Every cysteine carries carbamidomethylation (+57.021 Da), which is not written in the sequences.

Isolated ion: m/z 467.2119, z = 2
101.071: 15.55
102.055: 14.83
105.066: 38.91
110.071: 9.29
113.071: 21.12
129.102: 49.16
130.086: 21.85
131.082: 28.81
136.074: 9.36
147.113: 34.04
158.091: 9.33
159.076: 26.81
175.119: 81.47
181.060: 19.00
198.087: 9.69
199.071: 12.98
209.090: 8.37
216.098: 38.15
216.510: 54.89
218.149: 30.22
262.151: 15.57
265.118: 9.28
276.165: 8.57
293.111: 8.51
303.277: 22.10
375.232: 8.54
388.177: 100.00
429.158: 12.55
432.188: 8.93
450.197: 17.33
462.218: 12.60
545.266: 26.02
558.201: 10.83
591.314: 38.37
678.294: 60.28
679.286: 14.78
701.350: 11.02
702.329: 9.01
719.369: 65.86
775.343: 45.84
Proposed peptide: GTPSEDEAK
Assignment confidence: secure
Lower-ranked matches: none in contention
Modified residues: none
Elemental formula: C37H60N10O18
Precursor error: +0.6 ppm
Matched intensity: 43%
Protein: Synapsin-3 (SYN3, O14994)
Order not shown by the fragments: G1-T2, S4-E5, D6-E7
Peak assignments:
m/z 147.113: y1
m/z 218.149: y2
m/z 462.218: y4
m/z 678.294: y6
m/z 775.343: y7
m/z 388.177: y7++
m/z 159.076: b2
m/z 129.102: y1-H2O
m/z 130.086: y1-NH3
m/z 131.082: a2
m/z 429.158: int. PSED
m/z 558.201: int. PSEDE
m/z 102.055: imm(E)

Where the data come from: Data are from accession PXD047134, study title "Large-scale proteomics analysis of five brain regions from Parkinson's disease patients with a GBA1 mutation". Taxonomy: Homo sapiens. The proteins had been digested by trypsin. Instrument: Q Exactive HF (fragmentation by HCD).